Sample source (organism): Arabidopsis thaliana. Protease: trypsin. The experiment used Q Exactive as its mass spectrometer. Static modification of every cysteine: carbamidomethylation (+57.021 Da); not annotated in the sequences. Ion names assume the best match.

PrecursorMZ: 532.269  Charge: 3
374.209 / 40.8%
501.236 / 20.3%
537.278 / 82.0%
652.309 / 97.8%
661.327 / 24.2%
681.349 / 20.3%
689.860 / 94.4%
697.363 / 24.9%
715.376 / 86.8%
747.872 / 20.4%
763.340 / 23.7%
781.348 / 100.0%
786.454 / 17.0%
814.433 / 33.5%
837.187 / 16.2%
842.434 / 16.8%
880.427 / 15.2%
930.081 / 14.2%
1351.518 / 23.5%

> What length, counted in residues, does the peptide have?
Peptide length = 13 residues.

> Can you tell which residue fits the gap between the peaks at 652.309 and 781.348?
Here the gap is 129.039, a match for glutamate (E) with its residue mass of 129.043.

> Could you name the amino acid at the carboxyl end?
Arginine, R.

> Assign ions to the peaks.
374.209 y3; 537.278 y4; 652.309 y5; 781.348 y6; 880.427 y7; 689.860 y11++; 501.236 b4; 715.376 b6; 814.433 b7; 763.340 y6-H2O; 681.349 y11-NH3++; 697.363 b6-H2O

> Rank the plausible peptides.
TDQRITVEDYAQR
How sure: very strong

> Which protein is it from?
Lipoxygenase 2, chloroplastic (LOX2, P38418), residues 115 to 127 (shared; other genes: 4).

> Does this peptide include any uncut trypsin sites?
1 left uncut: after R4.

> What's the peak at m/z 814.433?
It is b7 at m/z 814.433: the first 7 residues (TDQRITV), charge 1+.